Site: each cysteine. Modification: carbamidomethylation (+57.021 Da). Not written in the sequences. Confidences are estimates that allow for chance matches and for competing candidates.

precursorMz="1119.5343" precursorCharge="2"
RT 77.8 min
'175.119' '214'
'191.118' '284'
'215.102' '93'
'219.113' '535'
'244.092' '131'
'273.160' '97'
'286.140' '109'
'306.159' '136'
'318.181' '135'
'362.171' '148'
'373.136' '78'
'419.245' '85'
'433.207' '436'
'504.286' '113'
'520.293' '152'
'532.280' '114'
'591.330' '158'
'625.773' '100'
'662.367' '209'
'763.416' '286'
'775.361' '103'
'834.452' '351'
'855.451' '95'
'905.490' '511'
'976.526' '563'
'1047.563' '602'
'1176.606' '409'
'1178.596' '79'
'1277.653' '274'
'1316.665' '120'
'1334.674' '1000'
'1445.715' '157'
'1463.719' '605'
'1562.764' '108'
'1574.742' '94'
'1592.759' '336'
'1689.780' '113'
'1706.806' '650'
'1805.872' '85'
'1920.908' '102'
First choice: AFVDVNEEGTEAAAATAATIMR (confidence 99%)
Formula: C94H152N26O35S | Cleavages seen: 20 of 21 | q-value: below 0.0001 | Source protein: Serpin domain-containing protein (DPMN_055935, A0A9D4HR26) | Species: Dreissena polymorpha
What each peak is:
'175.119' '214' <y1>
'191.118' '284' <a2>
'215.102' '93' <internal VD>
'219.113' '535' <b2>
'244.092' '131' <internal NE>
'273.160' '97' <n/a>
'286.140' '109' <n/a>
'306.159' '136' <y2>
'318.181' '135' <b3>
'362.171' '148' <internal FVD>
'373.136' '78' <internal NEE>
'419.245' '85' <y3>
'433.207' '436' <b4>
'504.286' '113' <a5>
'520.293' '152' <y4>
'532.280' '114' <b5>
'591.330' '158' <y5>
'625.773' '100' <n/a>
'662.367' '209' <y6>
'763.416' '286' <y7>
'775.361' '103' <b7>
'834.452' '351' <y8>
'855.451' '95' <n/a>
'905.490' '511' <y9>
'976.526' '563' <y10>
'1047.563' '602' <y11>
'1176.606' '409' <y12>
'1178.596' '79' <n/a>
'1277.653' '274' <y13>
'1316.665' '120' <y14-18>
'1334.674' '1000' <y14>
'1445.715' '157' <y15-18>
'1463.719' '605' <y15>
'1562.764' '108' <n/a>
'1574.742' '94' <y16-18>
'1592.759' '336' <y16>
'1689.780' '113' <y17-17>
'1706.806' '650' <y17>
'1805.872' '85' <y18>
'1920.908' '102' <y19>

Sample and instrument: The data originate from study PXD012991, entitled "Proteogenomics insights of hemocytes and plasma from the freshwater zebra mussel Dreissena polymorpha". organism=Dreissena polymorpha. Peptides were produced with trypsin as the protease. Spectra were acquired on Q Exactive.